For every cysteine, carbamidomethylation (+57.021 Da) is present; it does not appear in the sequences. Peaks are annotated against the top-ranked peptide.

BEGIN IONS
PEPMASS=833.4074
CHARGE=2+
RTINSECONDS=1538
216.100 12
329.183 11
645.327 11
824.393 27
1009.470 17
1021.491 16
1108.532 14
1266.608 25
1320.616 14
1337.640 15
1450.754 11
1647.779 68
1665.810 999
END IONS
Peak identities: 216.100 [b3], 329.183 [b4], 645.327 [y6], 824.393 [precursor-H2O²⁺], 1009.470 [y9], 1021.491 [b11], 1108.532 [y10], 1266.608 [y12], 1320.616 [b14], 1337.640 [y13], 1665.810 [precursor]
Match: SGALAGTVLNDANNQAK + a sodium ion in place of a proton (+21.982 Da) (site open) - 40%
Neutral mass: 1664.800 Da

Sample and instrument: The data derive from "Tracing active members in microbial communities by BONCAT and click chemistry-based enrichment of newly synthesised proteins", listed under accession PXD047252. Species in the dataset: Saccharomyces cerevisiae and Escherichia coli str. K-12 substr. W3110. Sample conditions: extract: newly synthesised protein eluate (amino acid-blocked streptavidin beads). The protease used was trypsin. MS instrument: Bruker Daltonics timsTOF series.